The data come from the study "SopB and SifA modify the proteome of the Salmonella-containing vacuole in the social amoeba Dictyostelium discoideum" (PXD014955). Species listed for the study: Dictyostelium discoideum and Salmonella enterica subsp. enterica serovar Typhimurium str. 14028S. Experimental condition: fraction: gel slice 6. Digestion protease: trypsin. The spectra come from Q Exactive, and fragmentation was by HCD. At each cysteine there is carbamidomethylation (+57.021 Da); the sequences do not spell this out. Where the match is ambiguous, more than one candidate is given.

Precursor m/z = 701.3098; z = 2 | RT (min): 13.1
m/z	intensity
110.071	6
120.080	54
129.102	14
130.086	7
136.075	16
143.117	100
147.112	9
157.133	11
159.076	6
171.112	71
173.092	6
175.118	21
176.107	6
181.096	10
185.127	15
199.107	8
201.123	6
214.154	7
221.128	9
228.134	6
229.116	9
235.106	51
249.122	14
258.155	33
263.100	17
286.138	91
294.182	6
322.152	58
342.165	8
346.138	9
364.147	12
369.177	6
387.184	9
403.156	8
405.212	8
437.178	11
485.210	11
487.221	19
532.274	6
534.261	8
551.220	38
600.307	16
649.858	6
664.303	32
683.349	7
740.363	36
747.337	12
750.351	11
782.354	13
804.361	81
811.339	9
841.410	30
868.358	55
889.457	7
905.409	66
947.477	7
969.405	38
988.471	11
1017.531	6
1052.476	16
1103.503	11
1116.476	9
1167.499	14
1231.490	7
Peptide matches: {"GLDFTGM[Oxidation]INDM[Oxidation]R": 0.99}
Modified residues: oxidation on M7 and oxidation on M11
Molecular formula: C57H92N16O21S2
Mass error: -1.0 ppm
Bond coverage: 10 of 11
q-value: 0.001
Protein match: Aspartate aminotransferase, cytoplasmic (aatB, Q54SF7)
Protein positions: 193-204
Protein's organism: Dictyostelium discoideum
Marked peaks:
imm. F: 120.080
a2: 143.117
internal TG: 159.076
b2: 171.112
y1: 175.118
internal LD-CO: 201.123
internal FT-CO: 221.128
internal IN: 228.134
internal LD: 229.116
internal DF-CO: 235.106
internal FT: 249.122
y2-CH4SO: 258.155
internal DF: 263.100
b3: 286.138
y2: 322.152
internal DFT-H2O: 346.138
internal DFT: 364.147
y3: 437.178
y8²⁺: 485.210
y4-CH4SO: 487.221
y4: 551.220
y5-CH4SO: 600.307
y5: 664.303
y6-CH4SO: 747.337
y7-CH4SO: 804.361
y6: 811.339
y7: 868.358
y8-CH4SO: 905.409
y8: 969.405
y9-CH4SO: 1052.476
y9: 1116.476
y10-CH4SO: 1167.499
y10: 1231.490